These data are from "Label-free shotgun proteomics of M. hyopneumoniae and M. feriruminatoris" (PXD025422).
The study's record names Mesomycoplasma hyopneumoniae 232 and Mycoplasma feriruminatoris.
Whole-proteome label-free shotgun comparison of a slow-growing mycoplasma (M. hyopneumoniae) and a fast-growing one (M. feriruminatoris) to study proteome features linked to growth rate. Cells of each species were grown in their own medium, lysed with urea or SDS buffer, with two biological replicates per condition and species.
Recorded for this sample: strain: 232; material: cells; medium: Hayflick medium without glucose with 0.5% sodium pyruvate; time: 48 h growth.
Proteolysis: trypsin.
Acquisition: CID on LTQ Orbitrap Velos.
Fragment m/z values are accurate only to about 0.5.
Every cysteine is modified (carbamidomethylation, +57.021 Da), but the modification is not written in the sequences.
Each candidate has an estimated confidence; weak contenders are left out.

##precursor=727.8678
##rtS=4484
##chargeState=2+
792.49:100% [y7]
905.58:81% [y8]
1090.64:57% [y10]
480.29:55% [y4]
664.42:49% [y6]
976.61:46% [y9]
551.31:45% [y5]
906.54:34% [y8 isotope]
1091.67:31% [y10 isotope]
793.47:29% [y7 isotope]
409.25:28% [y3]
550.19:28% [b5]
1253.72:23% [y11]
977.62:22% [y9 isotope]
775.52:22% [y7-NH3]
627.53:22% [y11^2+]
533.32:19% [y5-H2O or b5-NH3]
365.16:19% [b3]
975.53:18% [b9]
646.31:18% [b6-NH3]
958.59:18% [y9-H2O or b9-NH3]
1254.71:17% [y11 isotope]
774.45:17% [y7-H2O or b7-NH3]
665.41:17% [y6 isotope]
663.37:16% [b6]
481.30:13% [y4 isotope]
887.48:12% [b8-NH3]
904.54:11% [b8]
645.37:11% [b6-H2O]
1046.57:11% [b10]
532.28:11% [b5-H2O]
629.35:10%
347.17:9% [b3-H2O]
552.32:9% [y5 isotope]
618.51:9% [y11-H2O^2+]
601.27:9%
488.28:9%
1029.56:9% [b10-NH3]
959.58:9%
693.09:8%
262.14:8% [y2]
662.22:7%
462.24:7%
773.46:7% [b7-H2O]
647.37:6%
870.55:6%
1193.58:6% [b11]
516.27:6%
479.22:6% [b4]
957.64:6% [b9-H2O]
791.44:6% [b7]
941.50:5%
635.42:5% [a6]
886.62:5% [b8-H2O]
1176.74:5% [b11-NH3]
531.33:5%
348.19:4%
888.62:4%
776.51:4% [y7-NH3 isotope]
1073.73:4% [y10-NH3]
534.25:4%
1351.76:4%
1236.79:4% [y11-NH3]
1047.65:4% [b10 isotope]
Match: NSYNAIQLAAFDK - 0.99
Mods: none; Monoisotopic mass: 1453.7201 Da; Matched intensity: 91%; Bonds covered: 10 of 12; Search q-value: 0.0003; Measured neutral mass: 1453.721 Da